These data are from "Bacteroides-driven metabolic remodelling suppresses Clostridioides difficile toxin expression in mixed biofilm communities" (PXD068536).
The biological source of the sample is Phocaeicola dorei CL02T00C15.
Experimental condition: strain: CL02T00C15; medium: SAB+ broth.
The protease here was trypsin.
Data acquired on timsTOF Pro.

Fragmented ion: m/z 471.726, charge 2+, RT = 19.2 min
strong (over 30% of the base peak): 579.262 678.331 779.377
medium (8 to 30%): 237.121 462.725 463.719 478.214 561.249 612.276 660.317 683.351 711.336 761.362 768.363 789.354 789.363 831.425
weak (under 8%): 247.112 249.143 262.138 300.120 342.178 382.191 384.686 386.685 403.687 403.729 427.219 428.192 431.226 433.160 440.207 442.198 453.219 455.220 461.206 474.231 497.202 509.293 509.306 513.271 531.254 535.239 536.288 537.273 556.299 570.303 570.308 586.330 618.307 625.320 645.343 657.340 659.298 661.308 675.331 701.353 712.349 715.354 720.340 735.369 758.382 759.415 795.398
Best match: YTVTSEDK
Est. probability: 99%
PTMs: none | Chemical formula: C40H63N9O17 | Monoisotopic mass: 941.4342 Da | Explained intensity: 53% | Cleavages seen: 5 of 7 | Residues the ladder does not order: S5-E6, D7-K8
Ion assignments: 678.331: y6, 579.262: y5, 779.377: y7, 478.214: y4, 761.362: y7-H2O, 237.121: a2, 660.317: y6-H2O, 561.249: y5-H2O, 433.160: internal TSED, 262.138: y2, 661.308: y6-NH3